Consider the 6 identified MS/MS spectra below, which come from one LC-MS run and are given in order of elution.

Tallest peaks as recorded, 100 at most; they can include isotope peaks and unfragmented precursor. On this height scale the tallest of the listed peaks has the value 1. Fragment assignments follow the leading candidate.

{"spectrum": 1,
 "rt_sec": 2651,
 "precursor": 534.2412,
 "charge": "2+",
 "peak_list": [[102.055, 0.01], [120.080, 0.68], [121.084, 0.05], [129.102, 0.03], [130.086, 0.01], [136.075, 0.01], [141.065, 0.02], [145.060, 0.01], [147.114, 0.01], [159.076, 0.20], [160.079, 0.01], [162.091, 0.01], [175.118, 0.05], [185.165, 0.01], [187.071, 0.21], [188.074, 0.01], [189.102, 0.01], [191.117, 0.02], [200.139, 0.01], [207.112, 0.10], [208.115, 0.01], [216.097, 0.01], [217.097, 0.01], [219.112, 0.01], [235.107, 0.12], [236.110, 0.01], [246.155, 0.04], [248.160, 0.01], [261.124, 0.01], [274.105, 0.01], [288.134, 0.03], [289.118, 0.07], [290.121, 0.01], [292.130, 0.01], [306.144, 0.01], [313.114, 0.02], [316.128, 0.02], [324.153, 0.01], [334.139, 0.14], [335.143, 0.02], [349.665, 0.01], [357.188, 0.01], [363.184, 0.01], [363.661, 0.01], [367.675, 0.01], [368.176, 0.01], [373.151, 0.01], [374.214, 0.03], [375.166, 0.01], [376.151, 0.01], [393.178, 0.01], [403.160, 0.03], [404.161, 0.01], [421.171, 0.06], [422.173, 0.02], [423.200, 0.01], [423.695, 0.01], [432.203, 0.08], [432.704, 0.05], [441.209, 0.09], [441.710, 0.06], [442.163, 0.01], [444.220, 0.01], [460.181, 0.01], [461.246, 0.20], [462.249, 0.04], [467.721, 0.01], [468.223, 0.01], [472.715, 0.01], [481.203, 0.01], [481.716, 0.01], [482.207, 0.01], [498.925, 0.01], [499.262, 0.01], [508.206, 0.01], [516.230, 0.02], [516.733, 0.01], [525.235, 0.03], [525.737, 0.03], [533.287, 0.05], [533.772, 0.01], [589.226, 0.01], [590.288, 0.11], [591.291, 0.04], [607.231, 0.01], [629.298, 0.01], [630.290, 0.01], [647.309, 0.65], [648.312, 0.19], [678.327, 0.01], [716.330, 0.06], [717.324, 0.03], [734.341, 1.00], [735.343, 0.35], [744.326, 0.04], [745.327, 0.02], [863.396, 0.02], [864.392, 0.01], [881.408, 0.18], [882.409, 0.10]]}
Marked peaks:
y7: 734.341
Imm-F: 120.080
y6: 647.309
y7 M+1: 735.343
b2: 187.071
y4: 461.246
a2: 159.076
y6 M+1: 648.312
y8: 881.408
b3: 334.139
int FS: 235.107
y5: 590.288
y8 M+1: 882.409
int FS-CO: 207.112
y8(2+): 441.209
y8-H2O(2+): 432.203
y8(2+) M+1: 441.710
b4: 421.171
y7-H2O: 716.330
Imm-F M+1: 121.084
y8-H2O(2+) M+1: 432.704
y1: 175.118
y4 M+1: 462.249
y2: 246.155
y5 M+1: 591.291
y3: 374.214
b4-H2O: 403.160
parent-H2O(2+) M+1: 525.737
parent-H2O(2+): 525.235
b3 M+1: 335.143
b3-H2O: 316.128
y8-H2O: 863.396
int AF-CO: 191.117
b4 M+1: 422.173
int SGE: 274.105
y7(2+): 367.675
a3: 306.144
b2 M+1: 188.074
int FS M+1: 236.110
y8-H2O M+1: 864.392
y9-H2O(2+): 467.721
y6-H2O: 629.298
a4: 393.178
int FS-H2O: 217.097
int AF: 219.112
a2 M+1: 160.079
y9-H2O(2+) M+1: 468.223
int FS-CO M+1: 208.115
b6: 607.231
int SG: 145.060
y3-NH3: 357.188
int FSG: 292.130
y7(2+) M+1: 368.176
b5-H2O: 460.181
y4-NH3: 444.220
b4-H2O M+1: 404.161
int SQ: 216.097
b6-H2O: 589.226
Imm-E: 102.055
Call: DAFSGESQAR
Probability correct: 0.99

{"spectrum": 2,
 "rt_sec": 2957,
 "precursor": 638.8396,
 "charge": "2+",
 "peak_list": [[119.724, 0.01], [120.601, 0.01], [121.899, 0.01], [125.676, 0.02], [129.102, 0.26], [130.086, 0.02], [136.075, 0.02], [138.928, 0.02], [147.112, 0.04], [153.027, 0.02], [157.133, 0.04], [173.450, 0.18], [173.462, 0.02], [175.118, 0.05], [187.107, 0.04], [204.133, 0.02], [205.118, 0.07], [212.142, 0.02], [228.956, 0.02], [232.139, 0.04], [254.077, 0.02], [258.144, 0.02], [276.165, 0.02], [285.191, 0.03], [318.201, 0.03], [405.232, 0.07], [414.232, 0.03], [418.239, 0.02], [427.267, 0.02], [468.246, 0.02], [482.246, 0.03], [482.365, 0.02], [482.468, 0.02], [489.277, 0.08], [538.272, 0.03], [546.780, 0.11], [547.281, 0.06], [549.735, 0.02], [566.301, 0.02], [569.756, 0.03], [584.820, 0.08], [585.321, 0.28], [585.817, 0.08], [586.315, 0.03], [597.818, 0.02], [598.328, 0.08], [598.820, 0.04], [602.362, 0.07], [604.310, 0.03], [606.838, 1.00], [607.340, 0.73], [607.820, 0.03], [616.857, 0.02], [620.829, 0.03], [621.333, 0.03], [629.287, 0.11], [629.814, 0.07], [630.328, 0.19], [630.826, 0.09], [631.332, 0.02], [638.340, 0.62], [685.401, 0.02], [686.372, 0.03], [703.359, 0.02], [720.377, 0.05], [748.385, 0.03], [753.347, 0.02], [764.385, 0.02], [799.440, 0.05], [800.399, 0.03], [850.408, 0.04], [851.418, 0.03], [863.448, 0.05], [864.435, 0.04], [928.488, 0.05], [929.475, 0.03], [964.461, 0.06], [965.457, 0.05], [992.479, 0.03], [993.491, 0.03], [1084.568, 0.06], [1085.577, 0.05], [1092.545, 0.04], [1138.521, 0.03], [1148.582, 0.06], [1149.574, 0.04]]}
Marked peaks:
parent-CH4SO(2+): 606.838
parent-CH4SO(2+) M+1: 607.340
parent-NH3(2+): 630.328
parent-NH3(2+) M+1: 630.826
y5: 489.277
y6: 602.362
y11: 1148.582
y11-CH4SO: 1084.568
y8-CH4SO: 799.440
y8: 863.448
y1: 175.118
y11-CH4SO M+1: 1085.577
y2: 232.139
y9: 992.479
b4: 414.232
b3: 285.191
y9 M+1: 993.491
parent-NH3(2+) M+2: 631.332
y7-CH4SO: 685.401
y4: 418.239
Call: KGVENM[Oxidation]IASVGR
Probability correct: 0.90

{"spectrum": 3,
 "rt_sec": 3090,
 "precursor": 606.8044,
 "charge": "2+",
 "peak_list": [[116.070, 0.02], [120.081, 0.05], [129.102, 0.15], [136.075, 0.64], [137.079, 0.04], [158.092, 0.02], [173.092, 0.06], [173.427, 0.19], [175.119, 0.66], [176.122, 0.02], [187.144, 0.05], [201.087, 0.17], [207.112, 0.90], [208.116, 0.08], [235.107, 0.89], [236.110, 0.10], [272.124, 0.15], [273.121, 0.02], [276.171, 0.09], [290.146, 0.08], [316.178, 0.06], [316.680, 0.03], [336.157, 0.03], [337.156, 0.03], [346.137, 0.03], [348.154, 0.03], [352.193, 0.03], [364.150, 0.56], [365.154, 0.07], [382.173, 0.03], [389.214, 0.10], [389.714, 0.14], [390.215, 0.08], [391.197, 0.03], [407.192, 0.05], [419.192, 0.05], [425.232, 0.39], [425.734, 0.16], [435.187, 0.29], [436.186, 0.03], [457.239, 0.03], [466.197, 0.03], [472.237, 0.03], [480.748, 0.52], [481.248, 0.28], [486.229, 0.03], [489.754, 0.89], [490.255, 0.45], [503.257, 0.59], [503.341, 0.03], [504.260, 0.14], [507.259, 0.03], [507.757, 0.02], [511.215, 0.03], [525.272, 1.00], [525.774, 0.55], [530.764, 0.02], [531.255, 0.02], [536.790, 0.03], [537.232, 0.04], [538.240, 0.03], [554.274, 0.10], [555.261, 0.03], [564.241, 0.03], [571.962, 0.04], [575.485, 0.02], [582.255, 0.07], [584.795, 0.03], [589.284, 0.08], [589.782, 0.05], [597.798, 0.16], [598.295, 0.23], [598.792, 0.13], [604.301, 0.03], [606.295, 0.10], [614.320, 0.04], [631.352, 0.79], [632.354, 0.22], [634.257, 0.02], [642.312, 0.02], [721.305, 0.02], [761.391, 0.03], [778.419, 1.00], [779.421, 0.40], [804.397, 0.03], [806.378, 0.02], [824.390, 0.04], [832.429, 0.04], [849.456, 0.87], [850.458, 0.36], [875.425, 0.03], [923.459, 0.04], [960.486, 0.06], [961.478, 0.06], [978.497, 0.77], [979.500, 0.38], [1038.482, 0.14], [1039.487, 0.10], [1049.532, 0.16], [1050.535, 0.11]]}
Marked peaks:
y9(2+): 525.272
y6: 778.419
a2: 207.112
b2: 235.107
y8(2+): 489.754
y7: 849.456
y5: 631.352
y8: 978.497
y1: 175.119
Imm-Y: 136.075
y4: 503.257
b3: 364.150
y9(2+) M+1: 525.774
y8-H2O(2+): 480.748
y8(2+) M+1: 490.255
y6 M+1: 779.421
y7(2+): 425.232
y8 M+1: 979.500
y7 M+1: 850.458
b4: 435.187
y8-H2O(2+) M+1: 481.248
parent-NH3(2+): 598.295
y5 M+1: 632.354
int AE: 201.087
y7(2+) M+1: 425.734
y9: 1049.532
parent-H2O(2+): 597.798
int AEA: 272.124
y4 M+1: 504.260
b9: 1038.482
y6(2+): 389.714
parent-NH3(2+) M+1: 598.792
y9 M+1: 1050.535
y3: 389.214
b9 M+1: 1039.487
b2 M+1: 236.110
int FK: 276.171
a2 M+1: 208.116
int FKN: 390.215
y2: 290.146
b3 M+1: 365.154
b5: 582.255
y8-H2O: 960.486
int AE-CO: 173.092
y5(2+): 316.178
int AEAF: 419.192
Imm-F: 120.081
a4: 407.192
y7-NH3: 832.429
b8: 923.459
b7: 824.390
y5-NH3: 614.320
Imm-Y M+1: 137.079
a3: 336.157
b5-H2O: 564.241
int EAF: 348.154
y6-NH3: 761.391
y4-NH3: 486.229
y5(2+) M+1: 316.680
b3-H2O: 346.137
int KNVD: 457.239
y1 M+1: 176.122
b7-H2O: 806.378
y1-NH3: 158.092
y2-NH3: 273.121
Call: YAEAFKNVDR
Probability correct: 0.99

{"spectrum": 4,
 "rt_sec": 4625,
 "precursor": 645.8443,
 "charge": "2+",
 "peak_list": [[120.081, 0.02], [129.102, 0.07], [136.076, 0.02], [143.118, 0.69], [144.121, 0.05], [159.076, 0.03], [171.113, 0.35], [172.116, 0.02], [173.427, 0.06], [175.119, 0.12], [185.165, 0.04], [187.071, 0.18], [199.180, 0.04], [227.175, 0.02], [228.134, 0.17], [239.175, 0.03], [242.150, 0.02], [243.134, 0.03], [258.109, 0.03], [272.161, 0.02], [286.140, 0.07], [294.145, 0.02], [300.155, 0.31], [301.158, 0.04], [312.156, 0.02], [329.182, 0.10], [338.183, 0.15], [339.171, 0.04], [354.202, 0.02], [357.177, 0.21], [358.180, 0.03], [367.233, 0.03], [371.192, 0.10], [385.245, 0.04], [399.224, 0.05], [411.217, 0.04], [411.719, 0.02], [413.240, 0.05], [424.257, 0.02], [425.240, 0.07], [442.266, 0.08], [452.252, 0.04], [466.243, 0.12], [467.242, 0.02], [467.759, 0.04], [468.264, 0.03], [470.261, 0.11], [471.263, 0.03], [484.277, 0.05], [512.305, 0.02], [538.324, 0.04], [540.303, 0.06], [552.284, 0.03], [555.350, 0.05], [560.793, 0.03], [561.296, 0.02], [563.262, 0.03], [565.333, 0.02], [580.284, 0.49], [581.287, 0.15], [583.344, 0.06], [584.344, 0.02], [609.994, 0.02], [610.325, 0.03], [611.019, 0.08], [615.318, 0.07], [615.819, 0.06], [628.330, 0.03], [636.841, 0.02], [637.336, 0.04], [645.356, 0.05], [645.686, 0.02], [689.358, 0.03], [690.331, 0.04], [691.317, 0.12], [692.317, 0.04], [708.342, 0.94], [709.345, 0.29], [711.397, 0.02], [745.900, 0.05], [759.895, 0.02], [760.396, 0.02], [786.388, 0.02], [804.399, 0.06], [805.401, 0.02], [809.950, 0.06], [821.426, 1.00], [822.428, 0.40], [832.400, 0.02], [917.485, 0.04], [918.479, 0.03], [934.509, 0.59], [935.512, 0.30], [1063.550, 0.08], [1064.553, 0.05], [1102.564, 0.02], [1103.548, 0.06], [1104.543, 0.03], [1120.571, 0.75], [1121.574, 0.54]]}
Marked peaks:
y6: 821.426
y5: 708.342
y9: 1120.571
a2: 143.118
y7: 934.509
y9 M+1: 1121.574
y4: 580.284
y6 M+1: 822.428
b2: 171.113
int GEL: 300.155
y7 M+1: 935.512
y5 M+1: 709.345
b4: 357.177
int GE: 187.071
b3: 228.134
y4 M+1: 581.287
y2: 338.183
y1: 175.119
y3: 466.243
y5-NH3: 691.317
b5: 470.261
a4: 329.182
y8: 1063.550
a5: 442.266
int VGE: 286.140
y9-NH3: 1103.548
y6-NH3: 804.399
b6: 583.344
int ELLQ: 484.277
a2 M+1: 144.121
y8 M+1: 1064.553
int GELL: 413.240
a6: 555.350
int VGEL: 399.224
y7(2+): 467.759
y7-NH3: 917.485
parent-NH3(2+): 637.336
y5-NH3 M+1: 692.317
int GEL M+1: 301.158
y6(2+): 411.217
b5-H2O: 452.252
int LL-CO: 199.180
b4 M+1: 358.180
y10(2+): 610.325
int GE-CO: 159.076
y4-NH3: 563.262
y9(2+): 560.793
int EL: 243.134
b5 M+1: 471.263
y9-NH3 M+1: 1104.543
y7(2+) M+1: 468.264
int LL: 227.175
parent-H2O(2+): 636.841
b2 M+1: 172.116
y9-H2O: 1102.564
b6-H2O: 565.333
y6-NH3 M+1: 805.401
Imm-Y: 136.076
y9(2+) M+1: 561.296
int LQ: 242.150
y6(2+) M+1: 411.719
b6 M+1: 584.344
y3 M+1: 467.242
b7: 711.397
Call: AVGELLQNQYR
Probability correct: 0.99

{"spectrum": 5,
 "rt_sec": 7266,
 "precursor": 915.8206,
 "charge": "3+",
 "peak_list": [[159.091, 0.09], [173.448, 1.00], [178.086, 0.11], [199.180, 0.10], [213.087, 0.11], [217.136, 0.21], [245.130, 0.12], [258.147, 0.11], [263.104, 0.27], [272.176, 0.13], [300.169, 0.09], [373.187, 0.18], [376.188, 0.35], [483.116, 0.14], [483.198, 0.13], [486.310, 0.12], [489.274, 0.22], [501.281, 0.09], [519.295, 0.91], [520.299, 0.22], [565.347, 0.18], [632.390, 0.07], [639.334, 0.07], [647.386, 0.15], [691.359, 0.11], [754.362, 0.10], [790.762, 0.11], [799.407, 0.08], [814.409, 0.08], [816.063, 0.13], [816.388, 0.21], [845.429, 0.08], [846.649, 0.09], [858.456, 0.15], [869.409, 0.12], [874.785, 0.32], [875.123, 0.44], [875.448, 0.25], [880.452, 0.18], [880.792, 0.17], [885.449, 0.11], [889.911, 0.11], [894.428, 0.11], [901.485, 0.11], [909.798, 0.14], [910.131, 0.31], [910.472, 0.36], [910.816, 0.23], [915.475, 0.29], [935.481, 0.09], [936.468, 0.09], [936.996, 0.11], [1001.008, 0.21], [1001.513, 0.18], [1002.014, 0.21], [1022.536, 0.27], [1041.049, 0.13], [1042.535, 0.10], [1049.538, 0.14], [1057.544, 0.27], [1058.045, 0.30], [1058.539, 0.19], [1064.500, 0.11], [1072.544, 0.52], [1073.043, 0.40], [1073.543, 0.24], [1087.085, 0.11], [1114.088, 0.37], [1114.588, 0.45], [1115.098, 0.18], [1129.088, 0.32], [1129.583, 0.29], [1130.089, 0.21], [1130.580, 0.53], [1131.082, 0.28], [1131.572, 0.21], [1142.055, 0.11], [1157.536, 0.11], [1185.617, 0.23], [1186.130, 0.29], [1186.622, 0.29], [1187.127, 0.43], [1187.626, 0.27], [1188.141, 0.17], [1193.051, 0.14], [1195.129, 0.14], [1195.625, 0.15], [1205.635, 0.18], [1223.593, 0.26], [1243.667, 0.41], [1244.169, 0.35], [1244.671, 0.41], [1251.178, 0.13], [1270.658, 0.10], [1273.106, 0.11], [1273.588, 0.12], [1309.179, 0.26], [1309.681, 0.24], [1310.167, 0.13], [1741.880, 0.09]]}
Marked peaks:
y4: 519.295
y19(2+): 1130.580
b19(2+) M+1: 1114.588
y21(2+) M+2: 1244.671
y21(2+): 1243.667
b19(2+): 1114.088
parent-NH3(3+) M+1: 910.472
y21(2+) M+1: 1244.169
parent-NH3(3+): 910.131
b18(2+) M+1: 1058.045
y19(2+) M+1: 1131.082
y17(2+): 1022.536
b18(2+): 1057.544
y22(2+): 1309.179
y22(2+) M+1: 1309.681
y4 M+1: 520.299
b17(2+) M+2: 1002.014
b17(2+): 1001.008
b18(2+) M+2: 1058.539
b17(2+) M+1: 1001.513
b19(2+) M+2: 1115.098
int PFQ: 373.187
b4: 486.310
y2-NH3: 258.147
b16(2+): 936.468
y4-H2O: 501.281
b14-NH3(2+): 814.409
Call: KMILSETVEQREEALNELIPFQK
Probability correct: 0.90

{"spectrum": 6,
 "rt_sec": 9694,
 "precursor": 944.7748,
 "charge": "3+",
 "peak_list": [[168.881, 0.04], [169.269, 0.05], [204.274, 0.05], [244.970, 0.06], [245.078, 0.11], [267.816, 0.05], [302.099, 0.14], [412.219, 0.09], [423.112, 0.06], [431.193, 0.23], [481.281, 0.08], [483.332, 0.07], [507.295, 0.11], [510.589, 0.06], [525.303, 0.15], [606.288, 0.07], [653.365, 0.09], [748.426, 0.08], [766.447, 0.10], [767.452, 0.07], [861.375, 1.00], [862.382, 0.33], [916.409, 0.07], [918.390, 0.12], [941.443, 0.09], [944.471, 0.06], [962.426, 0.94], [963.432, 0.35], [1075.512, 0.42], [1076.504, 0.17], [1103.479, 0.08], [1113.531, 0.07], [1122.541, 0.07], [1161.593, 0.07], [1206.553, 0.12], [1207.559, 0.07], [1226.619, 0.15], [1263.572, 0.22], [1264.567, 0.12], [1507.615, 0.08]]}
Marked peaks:
y7: 861.375
y8: 962.426
y9: 1075.512
y8 M+1: 963.432
y7 M+1: 862.382
y7(2+): 431.193
y11: 1263.572
b6: 525.303
b12: 1226.619
int DEG: 302.099
y10: 1206.553
y11 M+1: 1264.567
int DE: 245.078
b6-H2O: 507.295
b8: 766.447
b7: 653.365
b5: 412.219
int PAAIQ: 481.281
b8 M+1: 767.452
y10 M+1: 1207.559
b11: 1113.531
Call: TAPAAIQIAC[+58.0055]DLVDEGMITPEEAVC[+58.0055]R
Probability correct: 0.90

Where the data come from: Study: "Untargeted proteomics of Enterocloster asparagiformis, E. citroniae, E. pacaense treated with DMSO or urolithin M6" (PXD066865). The sample: material: cell lysate; treatment: vehicle (DMSO); time: 4 h. Protease: trypsin. For these measurements the instrument was Orbitrap Fusion.